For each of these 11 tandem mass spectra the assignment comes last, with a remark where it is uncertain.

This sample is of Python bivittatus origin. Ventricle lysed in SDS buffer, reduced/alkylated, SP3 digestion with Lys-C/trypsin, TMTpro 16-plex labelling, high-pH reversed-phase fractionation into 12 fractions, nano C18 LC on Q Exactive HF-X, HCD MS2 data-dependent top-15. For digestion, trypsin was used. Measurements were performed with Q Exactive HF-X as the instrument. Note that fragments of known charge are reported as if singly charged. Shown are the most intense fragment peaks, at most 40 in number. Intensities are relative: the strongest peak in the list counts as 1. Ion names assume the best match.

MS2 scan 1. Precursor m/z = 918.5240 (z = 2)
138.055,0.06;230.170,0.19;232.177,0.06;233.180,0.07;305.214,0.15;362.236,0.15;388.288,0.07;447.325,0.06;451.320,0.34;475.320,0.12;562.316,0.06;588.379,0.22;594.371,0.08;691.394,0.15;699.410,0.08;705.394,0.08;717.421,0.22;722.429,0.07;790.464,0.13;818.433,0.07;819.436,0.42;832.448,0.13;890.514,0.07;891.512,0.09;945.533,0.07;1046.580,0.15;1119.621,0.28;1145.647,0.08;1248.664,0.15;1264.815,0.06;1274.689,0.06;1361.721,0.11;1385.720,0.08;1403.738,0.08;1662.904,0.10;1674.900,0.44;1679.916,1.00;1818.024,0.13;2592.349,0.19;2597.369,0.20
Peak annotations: 451.320: y1; 588.379: y2; 717.421: y3; 832.448: y4; 945.533: y5; 1046.580: y6; 1145.647: y7; 1274.689: y8; 1361.721: y9; 362.236: b1; 475.320: b2; 691.394: b4; 790.464: b5; 891.512: b6; 1119.621: b8; 1248.664: b9; 1385.720: b10; 699.410: y3-H2O; 447.325: a2; 305.214: whole tag
Proposed peptide: [TMTpro]-GISEVTLN[Deamidated]EHK[TMTpro]
How sure: 99%
Runners-up: none in contention

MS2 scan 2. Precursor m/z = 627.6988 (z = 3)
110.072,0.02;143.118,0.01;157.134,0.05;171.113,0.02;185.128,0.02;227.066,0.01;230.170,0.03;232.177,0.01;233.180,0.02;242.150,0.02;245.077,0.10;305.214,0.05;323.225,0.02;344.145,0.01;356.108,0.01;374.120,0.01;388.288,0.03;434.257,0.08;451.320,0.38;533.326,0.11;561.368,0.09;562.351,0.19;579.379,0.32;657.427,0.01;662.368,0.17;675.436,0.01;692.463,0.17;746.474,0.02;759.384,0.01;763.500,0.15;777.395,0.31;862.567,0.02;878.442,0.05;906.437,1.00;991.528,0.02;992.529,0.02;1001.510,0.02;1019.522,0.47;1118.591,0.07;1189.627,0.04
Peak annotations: 451.320: y1; 579.379: y2; 692.463: y3; 763.500: y4; 862.567: y5; 434.257: b1; 533.326: b2; 662.368: b3; 777.395: b4; 906.437: b5; 1019.522: b6; 1118.591: b7; 1189.627: b8; 561.368: y2-H2O; 562.351: y2-NH3; 675.436: y3-NH3; 746.474: y4-NH3; 759.384: b4-H2O; 1001.510: b6-H2O; 878.442: a5; 991.528: a6; 143.118: internal-VA-CO; 157.134: internal-AL-CO; 171.113: internal-VA; 185.128: internal-AL; 227.066: internal-ED-H2O; 242.150: internal-LQ; 245.077: internal-ED; 344.145: internal-VED; 356.108: internal-EDE-H2O; 374.120: internal-EDE; 305.214: whole tag
Proposed peptide: [TMTpro]-Q[Deamidated]VEDELVALQK[TMTpro]
How sure: 99%
Runners-up: none in contention

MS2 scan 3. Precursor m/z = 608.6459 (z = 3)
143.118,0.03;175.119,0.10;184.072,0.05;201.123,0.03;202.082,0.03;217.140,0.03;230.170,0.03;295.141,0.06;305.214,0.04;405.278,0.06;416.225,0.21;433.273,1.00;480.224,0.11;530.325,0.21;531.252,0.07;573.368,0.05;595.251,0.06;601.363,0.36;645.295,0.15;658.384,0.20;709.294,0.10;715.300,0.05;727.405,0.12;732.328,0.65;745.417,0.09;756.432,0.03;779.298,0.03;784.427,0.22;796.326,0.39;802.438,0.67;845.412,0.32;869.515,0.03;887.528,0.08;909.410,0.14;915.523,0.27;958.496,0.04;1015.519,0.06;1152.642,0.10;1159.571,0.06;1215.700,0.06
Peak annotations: 175.119: y1; 480.224: y4; 595.251: y5; 709.294: y6; 796.326: y7; 909.410: y8; 433.273: b1; 530.325: b2; 601.363: b3; 658.384: b4; 745.417: b5; 802.438: b6; 915.523: b7; 416.225: y4-CH4SO; 645.295: y6-CH4SO; 732.328: y7-CH4SO; 779.298: y7-NH3; 845.412: y8-CH4SO; 958.496: y9-CH4SO; 1015.519: y10-CH4SO; 531.252: y10-H2O^2; 1159.571: y12-CH4SO; 727.405: b5-H2O; 784.427: b6-H2O; 405.278: a1; 573.368: a3; 887.528: a7; 184.072: internal-SN-H2O; 201.123: internal-IS; 202.082: internal-SN; 305.214: whole tag
Proposed peptide: [TMTpro]-QPAGSGLISNN[Deamidated]SAM[Oxidation]R
How sure: 98%
Runners-up: none in contention

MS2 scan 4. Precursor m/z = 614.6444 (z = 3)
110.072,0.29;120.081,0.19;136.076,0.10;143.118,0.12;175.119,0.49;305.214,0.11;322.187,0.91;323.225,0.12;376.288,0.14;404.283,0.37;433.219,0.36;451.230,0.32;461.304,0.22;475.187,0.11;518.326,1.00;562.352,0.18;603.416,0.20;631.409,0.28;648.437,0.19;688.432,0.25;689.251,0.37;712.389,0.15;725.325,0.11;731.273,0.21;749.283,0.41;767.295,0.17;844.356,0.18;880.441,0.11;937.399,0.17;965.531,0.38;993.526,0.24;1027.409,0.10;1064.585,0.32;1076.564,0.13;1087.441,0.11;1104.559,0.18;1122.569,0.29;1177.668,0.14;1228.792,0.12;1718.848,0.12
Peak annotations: 175.119: y1; 322.187: y2; 475.187: y3; 767.295: y5; 937.399: y7; 404.283: b1; 562.352: b3; 749.283: y5-H2O; 376.288: a1; 120.081: immonium F; 136.076: immonium Y; 305.214: whole tag
Proposed peptide: [TMTpro]-VTGLTEGLEYEFR + an aluminium ion in place of three protons (+23.958 Da) (site open)
How sure: 90%
Runners-up: none in contention

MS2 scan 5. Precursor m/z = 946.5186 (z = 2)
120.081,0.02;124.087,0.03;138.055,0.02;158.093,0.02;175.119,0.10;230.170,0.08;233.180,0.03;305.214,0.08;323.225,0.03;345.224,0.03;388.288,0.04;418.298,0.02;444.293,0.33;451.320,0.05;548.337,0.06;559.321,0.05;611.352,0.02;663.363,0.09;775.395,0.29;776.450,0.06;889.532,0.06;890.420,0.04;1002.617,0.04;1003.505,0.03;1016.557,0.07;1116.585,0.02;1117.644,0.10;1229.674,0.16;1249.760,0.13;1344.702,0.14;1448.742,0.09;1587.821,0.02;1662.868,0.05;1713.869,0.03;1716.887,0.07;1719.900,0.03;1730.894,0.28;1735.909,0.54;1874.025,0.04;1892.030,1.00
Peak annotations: 175.119: y1; 345.224: y3; 444.293: y4; 559.321: y5; 775.395: y7; 890.420: y8; 1003.505: y9; 1116.585: y10; 1229.674: y11; 1344.702: y12; 548.337: b2; 663.363: b3; 776.450: b4; 889.532: b5; 1002.617: b6; 1117.644: b7; 1448.742: b10; 158.093: y1-NH3; 1587.821: b12-NH3; 1892.030: precursor; 305.214: whole tag
Proposed peptide: [TMTpro]-KDDLLIDSEDVGIR
How sure: 75%
Runners-up: K[TMTpro]DDLLIDSEDVGIR 25%
Same sequence; the site is what is uncertain.

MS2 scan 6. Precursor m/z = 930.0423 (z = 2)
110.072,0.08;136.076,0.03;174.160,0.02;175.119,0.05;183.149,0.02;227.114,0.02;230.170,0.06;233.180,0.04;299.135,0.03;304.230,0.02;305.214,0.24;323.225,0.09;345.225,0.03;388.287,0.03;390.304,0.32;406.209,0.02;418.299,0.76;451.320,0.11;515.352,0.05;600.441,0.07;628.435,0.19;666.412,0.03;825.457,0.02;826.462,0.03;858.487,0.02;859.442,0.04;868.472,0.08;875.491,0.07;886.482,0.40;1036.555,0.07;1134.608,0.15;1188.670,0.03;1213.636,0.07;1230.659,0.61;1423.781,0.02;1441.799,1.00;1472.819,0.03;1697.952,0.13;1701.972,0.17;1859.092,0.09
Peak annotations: 175.119: y1; 825.457: y8; 1036.555: y10; 1230.659: y12; 418.299: b1; 515.352: b2; 628.435: b3; 1213.636: y12-NH3; 1423.781: y14-NH3; 390.304: a1; 600.441: a3; 406.209: internal-PPPN; 305.214: whole tag; 826.462: y8 iso1
Proposed peptide: [TMTpro]-IPIPPPNPQAGSLPR as its M+1 isotope
How sure: 50%
Runners-up: none in contention

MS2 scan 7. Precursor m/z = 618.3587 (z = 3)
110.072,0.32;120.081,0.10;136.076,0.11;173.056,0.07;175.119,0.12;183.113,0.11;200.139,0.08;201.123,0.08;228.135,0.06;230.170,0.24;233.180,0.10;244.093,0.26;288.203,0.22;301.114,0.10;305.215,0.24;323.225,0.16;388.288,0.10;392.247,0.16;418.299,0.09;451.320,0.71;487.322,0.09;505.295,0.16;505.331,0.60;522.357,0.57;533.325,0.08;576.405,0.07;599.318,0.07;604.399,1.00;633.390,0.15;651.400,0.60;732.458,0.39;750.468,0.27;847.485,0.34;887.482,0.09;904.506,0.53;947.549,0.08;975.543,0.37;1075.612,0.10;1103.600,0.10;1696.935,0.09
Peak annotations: 451.320: y1; 522.357: y2; 651.400: y3; 750.468: y4; 392.247: b1; 505.331: b2; 604.399: b3; 732.458: b4; 847.485: b5; 904.506: b6; 975.543: b7; 1103.600: b8; 633.390: y3-H2O; 487.322: b2-H2O; 887.482: b6-NH3; 576.405: a3; 947.549: a7; 1075.612: a8; 173.056: internal-N[Deamidated]G; 200.139: internal-VQ-CO; 228.135: internal-VQ; 244.093: internal-QN[Deamidated]; 301.114: internal-QN[Deamidated]G; 305.215: whole tag
Proposed peptide: [TMTpro]-SLVQN[Deamidated]GAQVEAK[TMTpro]
How sure: 99%
Runners-up: none in contention

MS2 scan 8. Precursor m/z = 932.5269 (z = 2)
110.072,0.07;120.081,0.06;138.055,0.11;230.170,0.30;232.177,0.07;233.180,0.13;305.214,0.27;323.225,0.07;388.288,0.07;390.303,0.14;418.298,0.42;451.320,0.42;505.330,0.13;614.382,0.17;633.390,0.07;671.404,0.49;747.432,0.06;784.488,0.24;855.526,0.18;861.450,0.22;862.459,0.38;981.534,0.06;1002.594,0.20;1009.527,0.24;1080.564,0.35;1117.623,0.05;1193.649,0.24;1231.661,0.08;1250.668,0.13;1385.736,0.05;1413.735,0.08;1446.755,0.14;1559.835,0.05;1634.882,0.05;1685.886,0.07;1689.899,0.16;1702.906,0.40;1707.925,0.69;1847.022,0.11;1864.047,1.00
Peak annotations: 451.320: y1; 614.382: y2; 671.404: y3; 784.488: y4; 855.526: y5; 1002.594: y6; 1117.623: y7; 1231.661: y8; 1446.755: y10; 418.298: b1; 505.330: b2; 633.390: b3; 747.432: b4; 862.459: b5; 1009.527: b6; 1080.564: b7; 1193.649: b8; 1250.668: b9; 1413.735: b10; 390.303: a1; 981.534: a6; 1385.736: a10; 1864.047: precursor; 120.081: immonium F; 305.214: whole tag
Proposed peptide: [TMTpro]-LSQNN[Deamidated]FALGYK[TMTpro]
How sure: 99%
Runners-up: none in contention

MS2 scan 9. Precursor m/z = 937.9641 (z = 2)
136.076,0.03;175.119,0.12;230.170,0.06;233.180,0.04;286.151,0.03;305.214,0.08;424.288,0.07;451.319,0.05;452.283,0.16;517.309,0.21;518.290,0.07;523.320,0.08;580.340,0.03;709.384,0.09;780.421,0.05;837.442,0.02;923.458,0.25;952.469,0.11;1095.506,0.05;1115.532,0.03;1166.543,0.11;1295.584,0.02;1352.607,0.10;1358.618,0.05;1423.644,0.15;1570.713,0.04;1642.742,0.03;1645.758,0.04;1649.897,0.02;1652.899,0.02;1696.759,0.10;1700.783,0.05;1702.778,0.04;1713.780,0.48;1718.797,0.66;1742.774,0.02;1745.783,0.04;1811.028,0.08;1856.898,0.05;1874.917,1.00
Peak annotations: 175.119: y1; 517.309: y4; 923.458: y7; 1095.506: y9; 1166.543: y10; 1295.584: y11; 1352.607: y12; 1423.644: y13; 452.283: b1; 523.320: b2; 580.340: b3; 709.384: b4; 780.421: b5; 837.442: b6; 952.469: b7; 1115.532: b8; 1358.618: b10; 286.151: y2-NH3; 424.288: a1; 1874.917: precursor; 136.076: immonium Y; 305.214: whole tag
Proposed peptide: [TMTpro]-FAGEAGN[Deamidated]YQDTIQR
How sure: 99%
Runners-up: none in contention

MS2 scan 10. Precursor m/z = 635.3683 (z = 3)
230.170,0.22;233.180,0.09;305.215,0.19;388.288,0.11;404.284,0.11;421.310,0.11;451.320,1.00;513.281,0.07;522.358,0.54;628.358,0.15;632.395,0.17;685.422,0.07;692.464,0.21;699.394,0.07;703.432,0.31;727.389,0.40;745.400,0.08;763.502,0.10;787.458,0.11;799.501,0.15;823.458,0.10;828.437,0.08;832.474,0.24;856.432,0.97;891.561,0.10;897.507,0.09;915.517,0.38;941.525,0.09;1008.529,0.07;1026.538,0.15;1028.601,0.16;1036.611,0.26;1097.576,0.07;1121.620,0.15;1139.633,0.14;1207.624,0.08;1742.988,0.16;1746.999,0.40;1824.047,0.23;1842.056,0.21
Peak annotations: 451.320: y1; 522.358: y2; 404.284: b1; 727.389: b4; 856.432: b5; 1026.538: b7; 1097.576: b8; 1008.529: b7-H2O; 628.358: a3; 699.394: a4; 828.437: a5; 305.215: whole tag
Proposed peptide: [TMTpro]-VDLAEIGAATLAK[TMTpro] + an aluminium ion in place of three protons (+23.958 Da) (site open)
How sure: 90%
Runners-up: none in contention

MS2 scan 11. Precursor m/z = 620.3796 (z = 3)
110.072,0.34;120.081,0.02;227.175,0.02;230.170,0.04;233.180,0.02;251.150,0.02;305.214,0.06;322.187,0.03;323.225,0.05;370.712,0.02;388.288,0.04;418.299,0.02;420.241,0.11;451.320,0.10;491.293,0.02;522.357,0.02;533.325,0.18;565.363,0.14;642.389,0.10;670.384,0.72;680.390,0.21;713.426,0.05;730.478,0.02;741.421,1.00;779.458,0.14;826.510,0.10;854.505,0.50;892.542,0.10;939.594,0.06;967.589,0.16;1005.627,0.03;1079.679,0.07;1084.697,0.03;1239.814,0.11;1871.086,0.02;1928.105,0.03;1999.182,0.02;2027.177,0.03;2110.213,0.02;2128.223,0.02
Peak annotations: 451.320: y1; 565.363: y2; 680.390: y3; 779.458: y4; 892.542: y5; 1005.627: y6; 420.241: b1; 533.325: b2; 670.384: b3; 741.421: b4; 854.505: b5; 967.589: b6; 642.389: a3; 713.426: a4; 826.510: a5; 939.594: a6; 227.175: internal-LI; 251.150: internal-LH; 322.187: internal-LHA; 110.072: immonium H; 305.214: whole tag
Proposed peptide: [TMTpro]-DLHALILVN[Deamidated]NK[TMTpro]
How sure: 99%
Runners-up: none in contention